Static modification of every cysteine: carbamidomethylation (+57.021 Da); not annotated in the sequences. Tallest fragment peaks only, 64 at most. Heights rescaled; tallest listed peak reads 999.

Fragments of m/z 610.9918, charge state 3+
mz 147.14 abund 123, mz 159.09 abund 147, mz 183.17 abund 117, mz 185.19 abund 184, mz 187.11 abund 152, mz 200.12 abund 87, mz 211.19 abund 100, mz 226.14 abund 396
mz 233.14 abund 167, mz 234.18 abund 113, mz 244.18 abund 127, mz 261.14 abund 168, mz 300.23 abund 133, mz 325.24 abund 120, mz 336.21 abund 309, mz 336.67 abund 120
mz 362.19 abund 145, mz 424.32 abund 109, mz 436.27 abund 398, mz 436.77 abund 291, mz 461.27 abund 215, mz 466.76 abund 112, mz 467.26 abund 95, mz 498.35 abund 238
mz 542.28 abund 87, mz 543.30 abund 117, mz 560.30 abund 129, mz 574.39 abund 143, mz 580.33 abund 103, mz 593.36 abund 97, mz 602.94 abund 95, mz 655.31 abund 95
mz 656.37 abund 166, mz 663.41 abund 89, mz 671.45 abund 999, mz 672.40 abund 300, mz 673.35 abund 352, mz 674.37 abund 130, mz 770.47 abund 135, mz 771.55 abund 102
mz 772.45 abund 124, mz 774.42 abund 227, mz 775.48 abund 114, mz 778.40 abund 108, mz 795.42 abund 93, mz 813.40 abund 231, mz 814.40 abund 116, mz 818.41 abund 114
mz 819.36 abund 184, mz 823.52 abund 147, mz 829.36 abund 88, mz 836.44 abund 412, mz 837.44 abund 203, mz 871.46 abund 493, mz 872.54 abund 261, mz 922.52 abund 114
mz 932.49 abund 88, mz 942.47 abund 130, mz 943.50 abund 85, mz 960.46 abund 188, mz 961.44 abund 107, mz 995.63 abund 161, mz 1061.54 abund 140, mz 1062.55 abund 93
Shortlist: {"QHFM(+15.99)LYPQVPIVNTK": "95%"}
Molecular formula: C85H131N21O22S
Theoretical neutral mass: 1829.9498 Da
Precursor mass error: +2.0 ppm
Share of listed intensity explained: 42%
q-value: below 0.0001
Protein: DNA-directed RNA polymerase subunit beta (Nmar_0347, A9A459)
Location: 685-699
Species: Nitrosopumilus maritimus
Precursor neutral mass: 1829.954 Da
Order taken from the database: Q1-M4, N13-T14
Identified fragments: {"147.14": "y1+", "336.21": "y6++", "362.19": "y3+", "461.27": "y4+", "467.26": "b7++", "498.35": "y9++", "542.28": "b4-H2O+", "560.30": "b4+", "574.39": "y5+", "655.31": "b5-H2O+", "671.45": "y6+", "672.40": "y6+ isotope", "673.35": "b5+", "674.37": "b5+ isotope", "770.47": "y7+", "818.41": "b6-H2O+", "819.36": "b6-NH3+", "836.44": "b6+", "837.44": "b6+ isotope", "995.63": "y9+", "1061.54": "b8+", "1062.55": "b8+ isotope"}

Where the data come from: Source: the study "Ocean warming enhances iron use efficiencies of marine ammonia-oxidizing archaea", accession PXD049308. The sample is from Nitrosopumilus maritimus SCM1. Peptides were produced with trypsin as the protease. Analysis was carried out on Orbitrap Fusion. Expect fragment mass errors of up to 0.5 m/z.